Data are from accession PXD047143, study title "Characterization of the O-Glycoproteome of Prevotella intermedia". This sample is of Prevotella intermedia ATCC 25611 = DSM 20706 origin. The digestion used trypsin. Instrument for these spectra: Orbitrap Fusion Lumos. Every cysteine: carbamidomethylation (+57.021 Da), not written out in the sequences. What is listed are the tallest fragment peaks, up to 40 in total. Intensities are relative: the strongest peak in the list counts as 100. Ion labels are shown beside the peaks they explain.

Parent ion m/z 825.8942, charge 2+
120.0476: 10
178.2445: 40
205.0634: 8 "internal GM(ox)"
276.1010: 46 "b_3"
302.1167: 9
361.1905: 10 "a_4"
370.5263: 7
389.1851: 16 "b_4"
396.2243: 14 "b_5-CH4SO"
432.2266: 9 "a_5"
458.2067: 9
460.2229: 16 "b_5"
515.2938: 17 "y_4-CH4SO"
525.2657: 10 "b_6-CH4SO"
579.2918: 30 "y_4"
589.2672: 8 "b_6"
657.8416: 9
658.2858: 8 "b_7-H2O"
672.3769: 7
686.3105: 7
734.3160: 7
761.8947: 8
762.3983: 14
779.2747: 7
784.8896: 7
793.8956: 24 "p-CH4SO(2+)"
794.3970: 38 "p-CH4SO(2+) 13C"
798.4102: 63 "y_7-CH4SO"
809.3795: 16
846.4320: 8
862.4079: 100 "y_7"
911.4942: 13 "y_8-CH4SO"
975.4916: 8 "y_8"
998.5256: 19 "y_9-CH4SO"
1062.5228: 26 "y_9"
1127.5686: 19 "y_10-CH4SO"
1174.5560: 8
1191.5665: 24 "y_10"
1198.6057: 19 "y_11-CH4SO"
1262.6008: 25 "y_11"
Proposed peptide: AGM(ox)LAESIPADM(ox)REK
ID confidence: 99%
Elemental formula: C67H115N19O25S2
Precursor mass error: -0.9 ppm
Share of listed intensity explained: 77%
Bond coverage: 7 of 14
Neutral mass: 1649.774 Da
Residues the ladder does not order: A1-M3, P9-D11, M12-K15